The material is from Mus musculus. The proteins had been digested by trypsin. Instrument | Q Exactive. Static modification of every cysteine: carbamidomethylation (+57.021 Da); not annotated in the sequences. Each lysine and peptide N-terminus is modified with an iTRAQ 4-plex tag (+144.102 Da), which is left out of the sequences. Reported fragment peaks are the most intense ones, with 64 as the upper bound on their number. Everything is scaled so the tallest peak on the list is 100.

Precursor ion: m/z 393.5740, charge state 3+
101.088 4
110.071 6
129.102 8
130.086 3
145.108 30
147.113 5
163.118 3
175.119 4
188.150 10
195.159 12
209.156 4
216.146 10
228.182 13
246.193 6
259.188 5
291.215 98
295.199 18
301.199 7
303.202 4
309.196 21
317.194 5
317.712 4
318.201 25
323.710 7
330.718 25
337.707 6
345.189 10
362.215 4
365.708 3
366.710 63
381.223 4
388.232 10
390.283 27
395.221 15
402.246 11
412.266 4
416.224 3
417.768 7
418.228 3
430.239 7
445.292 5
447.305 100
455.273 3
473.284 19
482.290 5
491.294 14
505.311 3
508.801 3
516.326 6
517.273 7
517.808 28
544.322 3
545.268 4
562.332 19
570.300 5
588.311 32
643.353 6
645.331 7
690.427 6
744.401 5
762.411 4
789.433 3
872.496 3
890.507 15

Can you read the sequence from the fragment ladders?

Given a precursor m/z of 393.5740 and a charge of 3+, the neutral mass equals 1177.700 Da.

We read the y series from the C-terminus, starting from water plus a proton (19.018):
y1 291.215: +272.197 = K(+144.10)
y2 390.283: +99.068 = V
y3 447.305: +57.022 = G
y4 562.332: +115.027 = tentatively D
Final y -> MH+: 616.38 = an unread stretch

b ladder as read from the N-terminus, with a proton (1.007) as the base:
b1 216.146: +215.139 = A with the terminal +144.10
b2 345.189: +129.043 = E
b 789.433: +444.244 = an unread stretch
Difference between MH+ less water and the last b ion: 371.26 = a gap (could be K(+144.10) + V, in either order)

Across the two ladders, b 345.189 to the complement of y 562.332: 272.19 = K(+144.10)

Together the steps give AEK[115.027 Da]GVK, with each open stretch written as its mass.

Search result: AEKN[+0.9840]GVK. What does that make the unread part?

115.027 = N[+0.9840] (calculated 115.027)
Peptide mass: 1177.703 Da (calculated).

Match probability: 0.99
Peak identities: 447.31 -> y3+; 291.22 -> y1+; 366.71 -> b4++; 145.11 -> tag ion; 390.28 -> y2+; 309.20 -> b3++; 562.33 -> y4+; 473.28 -> y6-H2O++; 395.22 -> b5++; 402.25 -> int. EK; 345.19 -> b2+; 216.15 -> b1+; 388.23 -> int. KN[+0.9840]; 188.15 -> a1+; 417.77 -> y5++; 517.27 -> int. EKN[+0.9840]; 317.19 -> a2+; 482.29 -> y6++; 789.43 -> b5+; 544.32 -> y4-H2O+